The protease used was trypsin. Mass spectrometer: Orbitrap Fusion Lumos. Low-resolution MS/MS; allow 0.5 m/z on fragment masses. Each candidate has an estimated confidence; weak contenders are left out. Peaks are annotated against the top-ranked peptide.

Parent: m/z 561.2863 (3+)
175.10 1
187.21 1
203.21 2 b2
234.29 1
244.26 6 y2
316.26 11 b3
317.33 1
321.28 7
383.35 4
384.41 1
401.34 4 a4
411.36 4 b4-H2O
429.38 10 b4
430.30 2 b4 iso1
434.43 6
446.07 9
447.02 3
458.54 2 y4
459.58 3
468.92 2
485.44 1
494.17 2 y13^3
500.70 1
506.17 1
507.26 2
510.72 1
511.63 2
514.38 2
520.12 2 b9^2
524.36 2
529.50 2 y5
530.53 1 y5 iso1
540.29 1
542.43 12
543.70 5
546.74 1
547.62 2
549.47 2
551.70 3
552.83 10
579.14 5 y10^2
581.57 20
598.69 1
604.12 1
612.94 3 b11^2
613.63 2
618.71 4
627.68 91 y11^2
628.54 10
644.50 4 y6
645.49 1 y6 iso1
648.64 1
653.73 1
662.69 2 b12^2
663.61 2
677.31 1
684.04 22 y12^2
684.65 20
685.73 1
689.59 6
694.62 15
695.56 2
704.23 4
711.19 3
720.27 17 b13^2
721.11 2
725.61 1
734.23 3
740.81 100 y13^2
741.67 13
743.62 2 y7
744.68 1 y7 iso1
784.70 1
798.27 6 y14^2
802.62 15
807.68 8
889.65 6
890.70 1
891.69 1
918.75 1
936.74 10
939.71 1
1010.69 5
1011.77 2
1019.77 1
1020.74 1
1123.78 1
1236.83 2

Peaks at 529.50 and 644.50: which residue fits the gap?
The gap amounts to 115.00; the matching residue is aspartate (D) at residue mass 115.03.

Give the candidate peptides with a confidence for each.
SDLLPHFEVDAVDPK [confident]

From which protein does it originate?
NAD-dependent epimerase/dehydratase domain-containing protein (SELMODRAFT_228849, D8SGL9), residues 161 to 175; it is shared, with other genes numbering 1.

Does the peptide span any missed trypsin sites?
Missed sites: 0.

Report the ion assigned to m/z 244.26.
The m/z 244.26 peak is y2, meaning the last 2 residues (PK), charge 1+.